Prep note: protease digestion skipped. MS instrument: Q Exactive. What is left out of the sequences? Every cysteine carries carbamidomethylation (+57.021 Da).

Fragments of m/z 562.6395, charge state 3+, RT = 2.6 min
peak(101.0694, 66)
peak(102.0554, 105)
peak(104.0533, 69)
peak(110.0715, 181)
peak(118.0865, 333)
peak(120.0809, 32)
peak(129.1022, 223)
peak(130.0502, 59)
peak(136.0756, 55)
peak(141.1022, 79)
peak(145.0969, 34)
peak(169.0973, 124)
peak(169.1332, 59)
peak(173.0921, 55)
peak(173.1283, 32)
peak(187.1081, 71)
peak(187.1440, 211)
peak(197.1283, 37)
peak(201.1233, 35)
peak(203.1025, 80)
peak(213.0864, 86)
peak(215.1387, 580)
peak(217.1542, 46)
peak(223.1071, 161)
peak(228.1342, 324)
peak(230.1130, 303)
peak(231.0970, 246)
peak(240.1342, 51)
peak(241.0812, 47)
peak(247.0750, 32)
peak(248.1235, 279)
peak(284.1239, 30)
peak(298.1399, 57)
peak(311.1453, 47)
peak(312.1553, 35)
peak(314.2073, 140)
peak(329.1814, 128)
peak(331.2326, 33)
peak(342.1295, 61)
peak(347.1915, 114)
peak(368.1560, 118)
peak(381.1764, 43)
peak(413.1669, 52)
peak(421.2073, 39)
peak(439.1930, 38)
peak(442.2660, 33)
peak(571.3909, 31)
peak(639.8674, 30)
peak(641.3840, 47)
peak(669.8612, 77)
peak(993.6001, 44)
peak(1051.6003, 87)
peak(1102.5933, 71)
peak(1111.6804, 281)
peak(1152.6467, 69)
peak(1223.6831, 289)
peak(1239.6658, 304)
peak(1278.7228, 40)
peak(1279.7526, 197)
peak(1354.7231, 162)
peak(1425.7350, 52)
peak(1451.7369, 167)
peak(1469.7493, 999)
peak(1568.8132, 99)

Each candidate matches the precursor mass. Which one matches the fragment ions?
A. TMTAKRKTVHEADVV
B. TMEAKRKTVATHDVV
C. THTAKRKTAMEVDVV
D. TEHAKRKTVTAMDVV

Candidate D.

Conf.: almost certain
Peak identities: 102.0554: Imm-E, 104.0533: Imm-M, 110.0715: Imm-H, 118.0865: y1, 203.1025: a2, 213.0864: b2-H2O, 217.1542: y2, 231.0970: b2, 368.1560: b3, 439.1930: b4, 1051.6003: b9, 1102.5933: y10-NH3, 1152.6467: b10, 1223.6831: b11, 1354.7231: b12, 1451.7369: b13-H2O, 1469.7493: b13, 1568.8132: b14